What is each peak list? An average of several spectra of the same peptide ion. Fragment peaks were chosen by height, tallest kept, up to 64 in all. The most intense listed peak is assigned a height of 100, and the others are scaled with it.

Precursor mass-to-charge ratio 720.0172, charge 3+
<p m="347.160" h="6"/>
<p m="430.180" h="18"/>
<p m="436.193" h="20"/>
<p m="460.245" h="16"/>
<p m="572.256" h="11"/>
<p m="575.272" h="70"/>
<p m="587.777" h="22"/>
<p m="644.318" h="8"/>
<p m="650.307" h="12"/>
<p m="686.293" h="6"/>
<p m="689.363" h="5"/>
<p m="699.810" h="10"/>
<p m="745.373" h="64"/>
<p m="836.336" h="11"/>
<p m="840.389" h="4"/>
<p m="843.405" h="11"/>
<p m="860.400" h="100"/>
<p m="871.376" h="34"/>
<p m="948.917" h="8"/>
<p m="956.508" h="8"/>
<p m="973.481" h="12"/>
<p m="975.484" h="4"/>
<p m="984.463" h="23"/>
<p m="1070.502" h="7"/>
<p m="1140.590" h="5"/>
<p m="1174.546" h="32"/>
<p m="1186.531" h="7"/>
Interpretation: GSAQEVNNAISNLDGIDLDGR [0.99]
Mods: none | Elemental formula: C87H144N28O36 | Share of listed intensity explained: 82% | Bond coverage: 11 of 20 | Order not fixed by the main ion series: G1-E5, N8-A9, S11-N12, G15-I16, D19-R21
Peak annotations: 860.400 [y8+], 575.272 [y5+], 745.373 [y7+], 871.376 [b9+], 1174.546 [y11+], 984.463 [b10+], 587.777 [y11++], 430.180 [SNLD internal], 460.245 [y4+], 973.481 [y9+], 843.405 [y16++], 572.256 [b6+], 644.318 [y12++], 1070.502 [y10-NH3+], 686.293 [b7+], 347.160 [y3+]

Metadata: Taxonomy: Zea mays. Method used for fragmentation: CID.